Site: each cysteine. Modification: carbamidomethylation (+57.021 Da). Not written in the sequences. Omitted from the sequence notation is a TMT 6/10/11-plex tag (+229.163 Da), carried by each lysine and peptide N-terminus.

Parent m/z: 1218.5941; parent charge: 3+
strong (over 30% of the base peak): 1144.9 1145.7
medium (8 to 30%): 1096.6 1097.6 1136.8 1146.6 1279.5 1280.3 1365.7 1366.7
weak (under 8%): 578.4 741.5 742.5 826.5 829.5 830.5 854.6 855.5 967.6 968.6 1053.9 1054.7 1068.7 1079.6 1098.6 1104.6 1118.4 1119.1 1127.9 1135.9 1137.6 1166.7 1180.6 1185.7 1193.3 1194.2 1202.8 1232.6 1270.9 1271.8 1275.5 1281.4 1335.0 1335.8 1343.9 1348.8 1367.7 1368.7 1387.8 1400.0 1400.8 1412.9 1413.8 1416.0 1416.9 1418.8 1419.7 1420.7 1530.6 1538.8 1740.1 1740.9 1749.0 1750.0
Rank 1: GYQYLLEPGDFRHWN(deam)EWGAFQPQMQAVR - 75% or GYQYLLEPGDFRHWNEWGAFQPQMQAVR via the M+1 peak - 10% or other - 15%
Either deamidation, or the instrument picked a heavier isotope.
Source protein: Beta-crystallin B1 (CRYBB1, P07318)
Protein positions: 204-231
Species: Bos taurus
Fragment annotation (best match): 578.4 [b3+], 741.5 [b4+], 742.5 [b4+ isotope], 829.5 [y7+], 854.6 [b5+], 855.5 [b5+ isotope], 967.6 [b6+], 968.6 [b6+ isotope], 1096.6 [b7+], 1097.6 [b7+ isotope], 1104.6 [y9+], 1144.9 [y18++], 1279.5 [y21++], 1365.7 [b10+], 1366.7 [b10+ isotope], 1418.8 [y12+], 1419.7 [y12+ isotope], 1538.8 [y25++]

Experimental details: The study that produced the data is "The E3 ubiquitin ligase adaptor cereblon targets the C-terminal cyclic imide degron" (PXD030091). The study's record names Homo sapiens and Bos taurus. Sample details: material: eye lens; extract: tryptic peptides, high-pH reversed-phase fraction; fraction: 4. enzyme=trypsin. Instrument and fragmentation method: Orbitrap Fusion Lumos, CID. Fragment m/z values are accurate only to about 0.5.